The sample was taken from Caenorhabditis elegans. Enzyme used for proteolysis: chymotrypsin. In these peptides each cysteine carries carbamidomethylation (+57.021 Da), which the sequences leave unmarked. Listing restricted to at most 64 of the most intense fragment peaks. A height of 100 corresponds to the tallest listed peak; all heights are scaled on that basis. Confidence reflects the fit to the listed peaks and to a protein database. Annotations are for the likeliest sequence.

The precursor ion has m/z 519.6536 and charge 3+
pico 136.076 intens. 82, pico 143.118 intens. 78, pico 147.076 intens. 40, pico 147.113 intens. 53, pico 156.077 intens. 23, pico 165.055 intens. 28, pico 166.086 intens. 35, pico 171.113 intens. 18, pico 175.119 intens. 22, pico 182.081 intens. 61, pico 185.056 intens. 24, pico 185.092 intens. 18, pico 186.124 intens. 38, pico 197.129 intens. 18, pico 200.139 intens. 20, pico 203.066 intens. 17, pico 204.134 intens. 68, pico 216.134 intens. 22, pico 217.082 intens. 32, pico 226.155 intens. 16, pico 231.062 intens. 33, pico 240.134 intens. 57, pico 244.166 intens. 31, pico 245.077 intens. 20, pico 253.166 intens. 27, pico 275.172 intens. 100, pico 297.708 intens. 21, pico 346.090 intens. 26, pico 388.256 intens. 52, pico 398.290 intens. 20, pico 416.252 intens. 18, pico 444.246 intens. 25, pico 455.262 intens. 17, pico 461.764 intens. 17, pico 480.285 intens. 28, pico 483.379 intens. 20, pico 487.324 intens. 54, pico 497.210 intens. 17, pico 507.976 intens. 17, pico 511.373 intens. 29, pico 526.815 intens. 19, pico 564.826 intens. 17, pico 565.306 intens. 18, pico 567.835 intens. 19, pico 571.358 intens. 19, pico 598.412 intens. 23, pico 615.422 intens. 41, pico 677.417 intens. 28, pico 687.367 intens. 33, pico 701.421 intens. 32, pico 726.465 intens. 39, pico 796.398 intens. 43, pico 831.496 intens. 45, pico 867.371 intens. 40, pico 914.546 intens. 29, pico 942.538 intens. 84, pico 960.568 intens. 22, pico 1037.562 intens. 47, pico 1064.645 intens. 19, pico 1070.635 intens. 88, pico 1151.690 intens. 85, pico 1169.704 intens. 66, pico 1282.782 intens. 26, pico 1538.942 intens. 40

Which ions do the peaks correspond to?
147.113	y1+
204.134	y2+
275.172	y3+
388.256	y4+
487.324	y5+
244.166	y5++
615.422	y6+
831.496	y8+
416.252	y8++
480.285	y9++
398.290	b3+
511.373	b4+
598.412	b5+
726.465	b6+
942.538	b8+
1070.635	b9+
1169.704	b10+
1282.782	b11+
677.417	b12++
186.124	y2-H2O+
253.166	b2-NH3+
526.815	b9-H2O++
1151.690	b10-H2O+
483.379	a4+
914.546	a8+
217.082	internal-SE
444.246	internal-SEKV

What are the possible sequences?
1) LRKISQSEKVIAGK (confidence 0.99)

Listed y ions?
y1, y2, y3, y4, y5, y6, y8 and y9.

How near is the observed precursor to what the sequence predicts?
The m/z calculates to 519.6543, so the error is -1.3 ppm.